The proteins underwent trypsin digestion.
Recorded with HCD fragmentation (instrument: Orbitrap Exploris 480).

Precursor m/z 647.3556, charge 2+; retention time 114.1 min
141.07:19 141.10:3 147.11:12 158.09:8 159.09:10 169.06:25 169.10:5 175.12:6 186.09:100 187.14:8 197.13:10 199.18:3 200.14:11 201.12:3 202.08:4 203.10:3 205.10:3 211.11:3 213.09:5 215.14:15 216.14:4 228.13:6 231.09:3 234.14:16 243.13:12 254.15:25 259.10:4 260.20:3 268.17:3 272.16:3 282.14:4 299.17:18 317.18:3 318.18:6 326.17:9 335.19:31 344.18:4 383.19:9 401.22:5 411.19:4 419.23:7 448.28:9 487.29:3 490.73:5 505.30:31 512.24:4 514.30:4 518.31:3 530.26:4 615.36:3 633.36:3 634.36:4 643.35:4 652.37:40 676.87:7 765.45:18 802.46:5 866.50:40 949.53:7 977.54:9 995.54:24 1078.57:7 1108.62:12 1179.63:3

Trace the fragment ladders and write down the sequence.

The precursor is at m/z 647.3556, its charge is 2+, and its neutral mass is 1292.697 Da.

Series: y; read from: C-terminus; start: water plus a proton (19.018):
y1 147.11: +128.09 = K
y2 234.14: +87.03 = S
y3 335.19: +101.05 = T
y4 448.28: +113.09 = L/I
y5 505.30: +57.02 = G
y6 652.37: +147.07 = F
y7 765.45: +113.08 = L/I
y8 866.50: +101.05 = T
y9 995.54: +129.04 = E
y10 1108.62: +113.08 = L/I
The whole peptide (MH+) lies 185.08 above the last y ion, matching a gap that could be A + N, or G + Q

From a start of one proton (1.007), the b ions read from the N-terminal end:
b2 186.09: +185.08 = a gap that could be A + N, or G + Q
b3 299.17: +113.08 = L/I

That gives [185.08]LETLFGLTSK; these steps do not settle the rest. Read L as L or I.

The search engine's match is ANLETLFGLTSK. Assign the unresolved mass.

185.08 = AN (calculated 185.080)
Total: 1292.698 Da calculated, 1292.697 Da from the precursor.

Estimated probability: 99%
Peaks accounted for:
ion	m/z
y(1)	147.11
a(2)	158.09
b(2)-17	169.06
b(2)	186.09
int TL-28	187.14
int TL-18	197.13
int NL-28	200.14
int FG	205.10
int TL	215.14
y(2)-18	216.14
int NL	228.13
y(2)	234.14
int LE	243.13
int GLT-18	254.15
int GLT	272.16
b(3)-17	282.14
b(3)	299.17
y(3)-18	317.18
int LFG	318.18
y(3)	335.19
int LET	344.18
b(4)-17	411.19
int TLFG	419.23
y(4)	448.28
y(5)-18	487.29
y(5)	505.30
b(5)-17	512.24
y(6)-18	634.36
y(6)	652.37
y(7)	765.45
y(8)	866.50
y(9)-18	977.54
y(9)	995.54
y(10)	1108.62